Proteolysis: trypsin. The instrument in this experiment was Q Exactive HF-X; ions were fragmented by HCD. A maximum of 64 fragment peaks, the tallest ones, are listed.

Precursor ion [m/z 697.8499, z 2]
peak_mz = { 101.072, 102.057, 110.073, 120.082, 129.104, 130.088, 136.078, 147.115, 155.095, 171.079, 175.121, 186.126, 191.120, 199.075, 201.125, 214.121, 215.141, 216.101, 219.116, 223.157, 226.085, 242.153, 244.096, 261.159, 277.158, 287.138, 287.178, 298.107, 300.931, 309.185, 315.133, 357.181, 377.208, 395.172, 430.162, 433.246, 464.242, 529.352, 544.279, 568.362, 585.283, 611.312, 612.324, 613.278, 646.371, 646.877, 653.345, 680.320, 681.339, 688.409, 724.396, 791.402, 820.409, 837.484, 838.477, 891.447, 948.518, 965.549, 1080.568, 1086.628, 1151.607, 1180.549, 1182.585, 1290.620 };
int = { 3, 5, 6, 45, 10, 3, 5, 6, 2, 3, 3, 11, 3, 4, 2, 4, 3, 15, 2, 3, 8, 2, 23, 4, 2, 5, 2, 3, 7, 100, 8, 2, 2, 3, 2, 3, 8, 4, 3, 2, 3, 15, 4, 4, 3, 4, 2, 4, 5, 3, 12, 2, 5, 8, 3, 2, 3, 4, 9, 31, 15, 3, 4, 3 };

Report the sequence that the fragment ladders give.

Precursor m/z 697.8499, charge 2+, neutral mass 1393.685 Da.

y series from the C-terminal end, starting value H2O + H+ (19.018):
y1 147.115: +128.097 = K
y3 377.208: +230.093 = a mass that would fit E + T, or M + V
y4 464.242: +87.034 = S
y5 611.312: +147.070 = F
y6 724.396: +113.084 = L/I
y7 837.484: +113.088 = L/I
y8 965.549: +128.065 = Q
y9 1080.568: +115.019 = D
y10 1151.607: +71.039 = A
Intact peptide (MH+) less the final y ion: 243.09 = a mass that would fit D + Q, or E + N, or G + W

The b series is read from the N-terminus and starts from a proton (1.007):
b2 244.096: +243.089 = a mass that would fit D + Q, or E + N, or G + W
b3 315.133: +71.037 = A
b4 430.162: +115.029 = D

What the steps support is [243.089]ADQLLFS[230.093]K; they leave the rest open. Leu and Ile weigh the same, so both are written L.

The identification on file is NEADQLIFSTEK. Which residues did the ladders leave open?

243.089 Da is NE, whose residues add up to 243.086.
230.093 Da is TE, whose residues add up to 230.090.
Peptide mass: 1393.673 Da (calculated).

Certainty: 99%
What each peak is: 147.115 is y1, 377.208 is y3, 464.242 is y4, 611.312 is y5, 724.396 is y6, 837.484 is y7, 965.549 is y8, 1080.568 is y9, 1151.607 is y10, 244.096 is b2, 315.133 is b3, 430.162 is b4, 129.104 is y1-H2O, 130.088 is y1-NH3, 948.518 is y8-NH3, 226.085 is b2-H2O, 298.107 is b3-NH3, 216.101 is a2, 287.138 is a3, 242.153 is internal QL, 357.181 is internal DQL, 101.072 is imm Q, 102.057 is imm E, 120.082 is imm F